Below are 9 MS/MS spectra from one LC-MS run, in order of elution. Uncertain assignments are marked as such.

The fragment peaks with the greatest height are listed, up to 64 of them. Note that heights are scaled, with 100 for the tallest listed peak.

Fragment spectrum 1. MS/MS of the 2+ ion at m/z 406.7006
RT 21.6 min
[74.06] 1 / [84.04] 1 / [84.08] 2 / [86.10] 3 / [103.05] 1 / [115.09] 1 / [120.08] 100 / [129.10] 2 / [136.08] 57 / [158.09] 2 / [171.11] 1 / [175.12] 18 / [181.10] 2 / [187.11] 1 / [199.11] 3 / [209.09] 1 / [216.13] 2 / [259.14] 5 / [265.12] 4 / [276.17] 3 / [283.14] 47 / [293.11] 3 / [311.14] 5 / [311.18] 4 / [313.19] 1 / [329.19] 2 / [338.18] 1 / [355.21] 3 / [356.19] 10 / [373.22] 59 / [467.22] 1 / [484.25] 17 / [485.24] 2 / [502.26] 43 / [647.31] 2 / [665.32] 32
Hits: not identified

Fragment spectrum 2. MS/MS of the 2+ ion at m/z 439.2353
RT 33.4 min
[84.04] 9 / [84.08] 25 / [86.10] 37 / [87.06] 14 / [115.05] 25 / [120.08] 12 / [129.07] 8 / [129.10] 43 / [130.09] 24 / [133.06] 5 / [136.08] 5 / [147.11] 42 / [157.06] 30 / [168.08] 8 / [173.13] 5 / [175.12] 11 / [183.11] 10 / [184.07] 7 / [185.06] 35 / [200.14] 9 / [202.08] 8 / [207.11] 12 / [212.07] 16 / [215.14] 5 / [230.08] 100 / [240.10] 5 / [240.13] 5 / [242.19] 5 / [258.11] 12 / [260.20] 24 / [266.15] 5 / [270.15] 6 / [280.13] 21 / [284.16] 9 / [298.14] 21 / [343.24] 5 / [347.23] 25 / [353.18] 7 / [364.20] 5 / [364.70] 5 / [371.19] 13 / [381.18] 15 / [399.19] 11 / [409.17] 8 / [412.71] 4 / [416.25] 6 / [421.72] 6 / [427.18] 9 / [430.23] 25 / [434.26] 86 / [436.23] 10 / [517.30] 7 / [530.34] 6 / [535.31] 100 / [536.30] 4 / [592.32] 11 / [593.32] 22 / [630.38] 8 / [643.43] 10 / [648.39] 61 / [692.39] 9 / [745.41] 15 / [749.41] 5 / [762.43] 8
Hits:
  NISESLSK [35%]
  QTETASIK [5%]
Explained peaks under the best match:
84.04  Imm-E-H2O
84.08  Imm-K-NH3
86.10  Imm-L/I
87.06  a1
129.10  y1-H2O
130.09  y1-NH3
147.11  y1
200.14  a2
298.14  b3-NH3
347.23  y3
416.25  y4-H2O
427.18  b4-NH3
430.23  parent-H2O 2+
434.26  y4
745.41  y7-H2O

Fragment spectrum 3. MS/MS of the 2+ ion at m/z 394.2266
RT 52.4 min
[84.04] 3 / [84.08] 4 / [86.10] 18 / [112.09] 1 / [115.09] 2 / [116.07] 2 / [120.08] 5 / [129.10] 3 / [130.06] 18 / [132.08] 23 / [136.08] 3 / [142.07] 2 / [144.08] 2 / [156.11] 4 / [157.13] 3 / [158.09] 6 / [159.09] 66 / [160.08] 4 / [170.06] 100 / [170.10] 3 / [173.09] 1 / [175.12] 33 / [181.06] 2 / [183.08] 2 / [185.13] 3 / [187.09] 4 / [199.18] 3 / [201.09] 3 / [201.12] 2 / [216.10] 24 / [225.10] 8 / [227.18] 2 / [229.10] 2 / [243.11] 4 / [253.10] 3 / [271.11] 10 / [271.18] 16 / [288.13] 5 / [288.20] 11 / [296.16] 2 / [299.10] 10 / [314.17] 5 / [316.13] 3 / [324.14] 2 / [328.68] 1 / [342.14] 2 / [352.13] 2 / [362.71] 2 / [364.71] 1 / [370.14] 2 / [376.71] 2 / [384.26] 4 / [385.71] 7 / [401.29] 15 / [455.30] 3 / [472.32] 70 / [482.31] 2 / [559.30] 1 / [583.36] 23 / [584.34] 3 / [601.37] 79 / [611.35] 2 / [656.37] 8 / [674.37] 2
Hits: unidentified

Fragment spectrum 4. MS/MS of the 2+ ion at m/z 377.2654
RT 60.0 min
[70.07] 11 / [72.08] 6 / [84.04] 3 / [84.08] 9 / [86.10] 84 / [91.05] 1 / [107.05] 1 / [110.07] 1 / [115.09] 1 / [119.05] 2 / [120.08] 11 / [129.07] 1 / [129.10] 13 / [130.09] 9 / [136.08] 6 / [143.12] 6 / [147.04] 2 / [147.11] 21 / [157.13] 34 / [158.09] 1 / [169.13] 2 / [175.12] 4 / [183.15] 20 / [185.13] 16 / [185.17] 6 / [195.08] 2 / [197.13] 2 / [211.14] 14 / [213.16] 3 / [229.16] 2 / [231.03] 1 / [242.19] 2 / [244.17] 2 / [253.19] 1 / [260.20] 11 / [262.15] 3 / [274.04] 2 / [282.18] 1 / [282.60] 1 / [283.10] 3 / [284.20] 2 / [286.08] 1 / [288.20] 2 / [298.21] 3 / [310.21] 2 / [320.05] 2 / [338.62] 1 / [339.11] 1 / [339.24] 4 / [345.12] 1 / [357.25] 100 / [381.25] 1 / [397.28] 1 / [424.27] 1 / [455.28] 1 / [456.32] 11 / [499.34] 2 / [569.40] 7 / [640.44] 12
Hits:
  LALVPLK [95%]
Explained peaks:
70.07  Imm-P
72.08  Imm-V
84.08  Imm-K-NH3
86.10  Imm-L/I
129.10  y1-H2O
130.09  y1-NH3
147.11  y1
157.13  a2
169.13  internal VP-CO
183.15  internal PL-CO
185.13  b2
185.17  internal LV-CO
197.13  internal VP
211.14  internal PL
213.16  internal LV
242.19  y2-H2O
260.20  y2
284.20  internal ALV
298.21  b3
310.21  internal LVP
339.24  y3-H2O
357.25  y3
381.25  internal ALVP
397.28  b4
456.32  y4
569.40  y5
640.44  y6

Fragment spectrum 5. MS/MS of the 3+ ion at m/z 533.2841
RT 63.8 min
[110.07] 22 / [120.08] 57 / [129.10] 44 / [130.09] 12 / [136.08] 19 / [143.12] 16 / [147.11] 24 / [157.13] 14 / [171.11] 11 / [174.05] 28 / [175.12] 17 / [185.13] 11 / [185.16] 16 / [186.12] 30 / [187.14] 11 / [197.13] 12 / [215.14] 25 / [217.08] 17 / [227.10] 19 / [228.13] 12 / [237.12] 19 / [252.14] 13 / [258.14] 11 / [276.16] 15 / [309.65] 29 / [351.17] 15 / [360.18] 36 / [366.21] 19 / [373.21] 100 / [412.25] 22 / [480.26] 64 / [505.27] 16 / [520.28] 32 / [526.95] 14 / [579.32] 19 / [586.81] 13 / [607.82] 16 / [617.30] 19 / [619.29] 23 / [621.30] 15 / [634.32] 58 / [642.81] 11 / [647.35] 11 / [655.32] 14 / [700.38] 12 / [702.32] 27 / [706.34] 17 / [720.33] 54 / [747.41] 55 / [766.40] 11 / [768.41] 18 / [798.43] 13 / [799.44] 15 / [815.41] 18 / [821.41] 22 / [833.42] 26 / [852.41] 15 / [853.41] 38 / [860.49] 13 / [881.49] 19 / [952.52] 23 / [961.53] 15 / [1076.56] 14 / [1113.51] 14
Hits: unassigned
A peptide near this m/z would explain some peaks: QAAIHDTILNFPEK/3 at m/z 532.95, with y1 147.11, y3 373.21, y4 520.28, y5 634.32, y6 747.41, y7 860.49, y8 961.53, y9 1076.56

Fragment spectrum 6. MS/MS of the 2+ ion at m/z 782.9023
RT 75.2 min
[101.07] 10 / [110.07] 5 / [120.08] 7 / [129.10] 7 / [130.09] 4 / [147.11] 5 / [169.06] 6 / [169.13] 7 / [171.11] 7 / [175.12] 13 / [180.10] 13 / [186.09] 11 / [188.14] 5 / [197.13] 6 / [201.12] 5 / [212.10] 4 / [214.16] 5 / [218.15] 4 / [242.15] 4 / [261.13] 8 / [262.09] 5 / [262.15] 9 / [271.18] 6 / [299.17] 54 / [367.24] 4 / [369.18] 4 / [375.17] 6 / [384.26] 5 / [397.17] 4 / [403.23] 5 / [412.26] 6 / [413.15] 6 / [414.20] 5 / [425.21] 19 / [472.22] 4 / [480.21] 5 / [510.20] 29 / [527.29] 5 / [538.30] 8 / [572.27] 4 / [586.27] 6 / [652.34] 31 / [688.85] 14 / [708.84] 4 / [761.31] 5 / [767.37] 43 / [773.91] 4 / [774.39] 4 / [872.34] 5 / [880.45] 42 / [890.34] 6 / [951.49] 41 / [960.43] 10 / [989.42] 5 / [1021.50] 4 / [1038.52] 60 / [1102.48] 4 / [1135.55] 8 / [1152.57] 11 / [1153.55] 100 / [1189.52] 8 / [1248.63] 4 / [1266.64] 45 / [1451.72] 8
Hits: unassigned

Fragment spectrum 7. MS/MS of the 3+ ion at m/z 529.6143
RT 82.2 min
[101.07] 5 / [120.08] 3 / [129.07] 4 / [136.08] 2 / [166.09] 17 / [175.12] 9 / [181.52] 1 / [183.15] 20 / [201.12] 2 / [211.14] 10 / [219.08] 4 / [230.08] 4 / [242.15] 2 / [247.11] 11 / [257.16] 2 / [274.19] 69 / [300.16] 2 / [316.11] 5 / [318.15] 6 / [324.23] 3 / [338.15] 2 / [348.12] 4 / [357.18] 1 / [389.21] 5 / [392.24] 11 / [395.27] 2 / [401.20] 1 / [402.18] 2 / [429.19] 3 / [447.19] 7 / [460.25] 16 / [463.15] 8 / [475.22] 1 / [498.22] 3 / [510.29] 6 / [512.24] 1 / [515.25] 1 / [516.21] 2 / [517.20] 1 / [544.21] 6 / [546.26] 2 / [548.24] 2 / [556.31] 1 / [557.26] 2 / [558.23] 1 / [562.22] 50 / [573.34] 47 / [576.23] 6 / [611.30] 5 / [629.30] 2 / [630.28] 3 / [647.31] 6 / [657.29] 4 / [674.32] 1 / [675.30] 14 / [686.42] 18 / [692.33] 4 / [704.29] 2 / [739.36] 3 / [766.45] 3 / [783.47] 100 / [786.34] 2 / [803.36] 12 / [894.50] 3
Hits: no confident match
A peptide near this m/z would explain some peaks: VM(ox)AEDLQPLLADVR/3 at m/z 529.28, with y1 175.12, b2 247.11, y2 274.19, b3 318.15, y3 389.21, b4 447.19, y4 460.25, b5 562.22, y5 573.34, b6 675.30, y6 686.42, y7 783.47, b7 803.36

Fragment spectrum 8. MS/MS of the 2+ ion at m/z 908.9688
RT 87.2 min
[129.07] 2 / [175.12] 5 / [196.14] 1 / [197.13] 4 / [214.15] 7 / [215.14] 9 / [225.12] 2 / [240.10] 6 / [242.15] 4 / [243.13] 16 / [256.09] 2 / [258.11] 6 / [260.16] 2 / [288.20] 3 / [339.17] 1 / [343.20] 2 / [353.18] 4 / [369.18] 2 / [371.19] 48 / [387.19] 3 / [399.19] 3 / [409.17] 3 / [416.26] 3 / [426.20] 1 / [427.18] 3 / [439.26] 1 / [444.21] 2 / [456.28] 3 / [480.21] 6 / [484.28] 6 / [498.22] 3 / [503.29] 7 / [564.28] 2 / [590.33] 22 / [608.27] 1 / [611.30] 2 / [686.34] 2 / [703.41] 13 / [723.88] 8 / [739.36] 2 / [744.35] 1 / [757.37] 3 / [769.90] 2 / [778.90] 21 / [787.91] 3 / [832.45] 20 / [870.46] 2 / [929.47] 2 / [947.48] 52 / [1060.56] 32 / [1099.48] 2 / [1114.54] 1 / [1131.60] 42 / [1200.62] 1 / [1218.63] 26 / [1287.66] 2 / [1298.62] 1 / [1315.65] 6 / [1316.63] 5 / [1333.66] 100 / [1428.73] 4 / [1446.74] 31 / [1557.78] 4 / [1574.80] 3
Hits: unidentified

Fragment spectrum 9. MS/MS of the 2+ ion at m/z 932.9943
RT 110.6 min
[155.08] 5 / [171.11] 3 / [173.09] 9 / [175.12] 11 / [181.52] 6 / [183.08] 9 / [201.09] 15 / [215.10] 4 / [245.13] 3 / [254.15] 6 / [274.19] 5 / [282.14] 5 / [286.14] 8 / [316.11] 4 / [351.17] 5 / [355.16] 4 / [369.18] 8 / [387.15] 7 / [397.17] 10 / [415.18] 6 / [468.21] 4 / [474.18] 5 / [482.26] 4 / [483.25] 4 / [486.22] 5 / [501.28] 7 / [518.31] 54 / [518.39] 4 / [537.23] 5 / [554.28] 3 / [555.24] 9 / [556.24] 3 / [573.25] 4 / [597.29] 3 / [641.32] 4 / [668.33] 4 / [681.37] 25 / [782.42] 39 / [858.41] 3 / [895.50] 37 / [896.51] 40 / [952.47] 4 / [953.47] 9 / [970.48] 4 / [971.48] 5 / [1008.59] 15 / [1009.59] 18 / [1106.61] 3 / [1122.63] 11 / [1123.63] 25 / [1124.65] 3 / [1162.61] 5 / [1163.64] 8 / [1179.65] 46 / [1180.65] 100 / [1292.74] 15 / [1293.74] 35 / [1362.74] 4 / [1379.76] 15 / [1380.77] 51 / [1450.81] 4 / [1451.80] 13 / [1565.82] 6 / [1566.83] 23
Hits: unknown

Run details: This one is from Lathyrus oleraceus. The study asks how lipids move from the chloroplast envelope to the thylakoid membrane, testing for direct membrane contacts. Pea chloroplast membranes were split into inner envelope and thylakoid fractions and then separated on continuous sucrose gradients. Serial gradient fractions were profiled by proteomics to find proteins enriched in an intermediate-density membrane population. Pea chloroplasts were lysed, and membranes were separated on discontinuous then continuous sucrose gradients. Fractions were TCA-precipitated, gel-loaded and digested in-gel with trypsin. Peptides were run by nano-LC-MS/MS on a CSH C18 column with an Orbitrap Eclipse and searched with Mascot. Sample conditions: material: chloroplast membrane fraction; extract: sucrose gradient membrane fraction, in-gel tryptic digest. Enzyme used for proteolysis: trypsin. Note that the instrument was Orbitrap Eclipse.